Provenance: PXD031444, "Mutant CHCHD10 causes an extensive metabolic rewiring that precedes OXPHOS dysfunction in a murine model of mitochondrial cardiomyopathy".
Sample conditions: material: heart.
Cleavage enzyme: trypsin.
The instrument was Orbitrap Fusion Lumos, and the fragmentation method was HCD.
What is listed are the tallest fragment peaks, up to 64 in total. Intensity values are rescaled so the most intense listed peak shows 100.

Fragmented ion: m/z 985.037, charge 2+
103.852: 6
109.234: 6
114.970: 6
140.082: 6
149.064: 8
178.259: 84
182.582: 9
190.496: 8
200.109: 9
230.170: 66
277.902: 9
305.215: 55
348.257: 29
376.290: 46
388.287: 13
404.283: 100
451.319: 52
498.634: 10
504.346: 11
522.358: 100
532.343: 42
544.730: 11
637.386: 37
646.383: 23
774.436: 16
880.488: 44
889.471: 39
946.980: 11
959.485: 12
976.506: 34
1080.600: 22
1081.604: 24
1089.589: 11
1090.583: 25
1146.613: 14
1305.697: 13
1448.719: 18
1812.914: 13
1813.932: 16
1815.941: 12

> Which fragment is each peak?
[(451.319, "y1 +K(tmtpro)"), (522.358, "y2 +A"), (637.386, "y3 +D"), (880.488, "y5 +GW"), (1080.600, "y7 +SL"), (404.283, "b1 +(tmtpro)-V"), (532.343, "b2 +Q"), (646.383, "b3 +N"), (774.436, "b4 +Q"), (889.471, "b5 +D"), (976.506, "b6 +S"), (1089.589, "b7 +L"), (1146.613, "b8 +G"), (959.485, "b6-NH3"), (376.290, "a1"), (504.346, "a2"), (305.215, "cleaved tag"), (1081.604, "y7 iso1")]

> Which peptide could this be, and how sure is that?
(tmtpro)-VQNQDSLGWDAK(tmtpro), 0.99

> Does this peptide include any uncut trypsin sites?
No, none.

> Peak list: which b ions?
b1, b2, b3, b4, b5, b6, b7 and b8.